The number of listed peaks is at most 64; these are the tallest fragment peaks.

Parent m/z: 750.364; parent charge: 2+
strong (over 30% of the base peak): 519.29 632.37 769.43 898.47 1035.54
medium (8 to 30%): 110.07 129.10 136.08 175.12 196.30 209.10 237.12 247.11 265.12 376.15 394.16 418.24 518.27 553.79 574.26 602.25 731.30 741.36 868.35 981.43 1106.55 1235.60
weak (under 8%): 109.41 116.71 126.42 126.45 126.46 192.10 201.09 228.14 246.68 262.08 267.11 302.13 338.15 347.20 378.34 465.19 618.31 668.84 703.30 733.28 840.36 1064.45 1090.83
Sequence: YTEAHEHLTAATR
Assignment confidence: 0.99
Competing matches: none
Modifications: none; Elemental formula: C64H98N20O22; Theoretical neutral mass: 1498.7165 Da; Explained intensity: 87%; Bond coverage: 11 of 12; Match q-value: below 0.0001; Taxon: Sordaria macrospora; Residues whose order the peaks leave open: A11-T12
Ions assigned: {"y1": 175.12, "y3": 347.20, "y4": 418.24, "y5": 519.29, "y6": 632.37, "y7": 769.43, "y8": 898.47, "y9": 1035.54, "y9^2": 518.27, "y10": 1106.55, "y10^2": 553.79, "y11": 1235.60, "y11^2": 618.31, "y12^2": 668.84, "b2": 265.12, "b3": 394.16, "b4": 465.19, "b5": 602.25, "b6": 731.30, "b7": 868.35, "b8": 981.43, "b2-H2O": 247.11, "b3-H2O": 376.15, "a2": 237.12, "a5": 574.26, "a6": 703.30, "a7": 840.36, "precursor-H2O^2": 741.36, "EA internal": 201.09, "AH internal": 209.10, "HE internal": 267.11, "TEA internal": 302.13, "EAH internal": 338.15, "Imm-H": 110.07, "Imm-Y": 136.08}

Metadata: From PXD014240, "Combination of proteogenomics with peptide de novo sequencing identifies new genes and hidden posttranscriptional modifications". Species of origin: Sordaria macrospora. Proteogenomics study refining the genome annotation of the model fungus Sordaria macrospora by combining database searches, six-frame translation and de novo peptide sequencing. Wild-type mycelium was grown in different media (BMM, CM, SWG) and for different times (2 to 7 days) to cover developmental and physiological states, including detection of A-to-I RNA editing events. The enzyme used for digestion was trypsin.